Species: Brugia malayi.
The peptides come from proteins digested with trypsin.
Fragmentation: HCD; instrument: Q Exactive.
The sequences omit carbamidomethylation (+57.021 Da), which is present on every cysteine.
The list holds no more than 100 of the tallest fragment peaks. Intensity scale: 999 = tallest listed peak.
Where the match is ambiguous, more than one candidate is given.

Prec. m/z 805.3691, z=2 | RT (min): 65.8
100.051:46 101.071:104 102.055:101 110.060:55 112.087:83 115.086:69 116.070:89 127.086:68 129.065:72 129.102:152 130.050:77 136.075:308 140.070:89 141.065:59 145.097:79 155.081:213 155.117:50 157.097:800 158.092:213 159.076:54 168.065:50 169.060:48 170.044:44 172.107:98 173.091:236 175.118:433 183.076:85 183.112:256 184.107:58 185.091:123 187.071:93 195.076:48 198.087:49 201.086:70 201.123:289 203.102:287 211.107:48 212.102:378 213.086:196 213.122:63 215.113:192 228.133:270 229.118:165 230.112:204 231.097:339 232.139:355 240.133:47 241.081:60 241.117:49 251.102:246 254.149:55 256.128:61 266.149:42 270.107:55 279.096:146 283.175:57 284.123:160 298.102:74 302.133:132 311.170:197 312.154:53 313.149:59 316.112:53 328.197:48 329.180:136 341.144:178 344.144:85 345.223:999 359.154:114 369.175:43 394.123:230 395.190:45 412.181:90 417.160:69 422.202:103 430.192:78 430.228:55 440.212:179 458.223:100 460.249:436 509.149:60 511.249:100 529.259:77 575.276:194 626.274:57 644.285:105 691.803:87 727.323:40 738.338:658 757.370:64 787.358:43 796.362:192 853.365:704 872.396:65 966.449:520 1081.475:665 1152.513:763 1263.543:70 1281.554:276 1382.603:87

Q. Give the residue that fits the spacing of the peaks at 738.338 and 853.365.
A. The difference is 115.027, which corresponds to aspartate (D), residue mass 115.027.

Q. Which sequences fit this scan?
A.
1. VGATEADLDYDDIGR 99%

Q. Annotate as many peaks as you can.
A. 175.118 y1; 232.139 y2; 345.223 y3; 460.249 y4; 575.276 y5; 738.338 y6; 853.365 y7; 966.449 y8; 1081.475 y9; 1152.513 y10; 1281.554 y11; 1382.603 y12; 691.803 y12++; 727.323 y13++; 157.097 b2; 228.133 b3; 329.180 b4; 458.223 b5; 529.259 b6; 644.285 b7; 757.370 b8; 872.396 b9; 158.092 y1-NH3; 215.113 y2-NH3; 328.197 y3-NH3; 1263.543 y11-H2O; 311.170 b4-H2O; 440.212 b5-H2O; 511.249 b6-H2O; 626.274 b7-H2O; 129.102 a2; 430.228 a5; 796.362 parent-H2O++; 101.071 internal-GA-CO; 129.065 internal-GA; 145.097 internal-AT-CO; 155.081 internal-AT-H2O; 159.076 internal-AD-CO; 173.091 internal-AT; 183.076 internal-EA-H2O; 187.071 internal-AD; 201.086 internal-EA; 201.123 internal-DL-CO; 203.102 internal-TE-CO; 212.102 internal-GAT-H2O; 213.086 internal-TE-H2O; 229.118 internal-DL; 230.112 internal-GAT; 231.097 internal-TE; 251.102 internal-DY-CO; 279.096 internal-DY; 284.123 internal-ATE-H2O; 298.102 internal-EAD-H2O; 302.133 internal-ATE; 316.112 internal-EAD; 344.144 internal-DLD; 359.154 internal-GATE; 394.123 internal-DYD; 417.160 internal-TEAD; 509.149 internal-DYDD; 102.055 Imm-E; 112.087 Imm-R-NH3; 136.075 Imm-Y

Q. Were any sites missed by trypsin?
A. None were missed.

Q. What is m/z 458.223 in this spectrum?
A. The peak at m/z 458.223 belongs to b5, i.e. the first 5 residues (VGATE), charge 1+.